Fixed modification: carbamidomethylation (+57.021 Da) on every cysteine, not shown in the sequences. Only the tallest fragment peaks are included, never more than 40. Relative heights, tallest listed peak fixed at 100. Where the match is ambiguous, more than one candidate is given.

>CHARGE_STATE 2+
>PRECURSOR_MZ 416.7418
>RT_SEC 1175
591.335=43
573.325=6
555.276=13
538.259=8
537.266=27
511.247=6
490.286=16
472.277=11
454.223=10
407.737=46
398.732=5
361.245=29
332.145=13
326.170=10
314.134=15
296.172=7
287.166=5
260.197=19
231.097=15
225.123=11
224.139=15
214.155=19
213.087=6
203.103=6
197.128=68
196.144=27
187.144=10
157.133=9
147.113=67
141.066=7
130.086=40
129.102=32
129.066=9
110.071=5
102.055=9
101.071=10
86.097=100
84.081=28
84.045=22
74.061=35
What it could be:
* QLTETIK (confident)
Precursor error: -1.4 ppm
Intensity explained: 77%
Cleavages seen: 5 of 6
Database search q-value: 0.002
Observed mass: 831.469 Da
Ion assignments: imm T (74.061) | imm E-18 (84.045) | imm K-17 (84.081) | imm L/I (86.097) | a1 (101.071) | imm E (102.055) | y1-18 (129.102) | y1-17 (130.086) | y1 (147.113) | internal TE-28 (203.103) | internal TE-18 (213.087) | a2 (214.155) | b2-18 (224.139) | b2-17 (225.123) | internal TE (231.097) | y2 (260.197) | y5-18^2 (287.166) | y5^2 (296.172) | internal TET-18 (314.134) | b3-17 (326.170) | internal TET (332.145) | y3 (361.245) | parent-18^2 (407.737) | y4-18 (472.277) | y4 (490.286) | b5-18 (555.276) | y5-18 (573.325) | y5 (591.335)

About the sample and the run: The sample is from Ursus arctos arctos. EDTA plasma denatured with deoxycholate, reduced, alkylated, 50K MWCO filtration, permeate trypsin digested, StageTip desalted; nanoLC (C18, 60 min gradient) Q Exactive HF, data-dependent top-20 HCD, positive mode. Sample details: material: blood plasma (EDTA); extract: 50K MWCO filter permeate. Cleavage enzyme: trypsin. The spectra come from Q Exactive HF, and fragmentation was by HCD.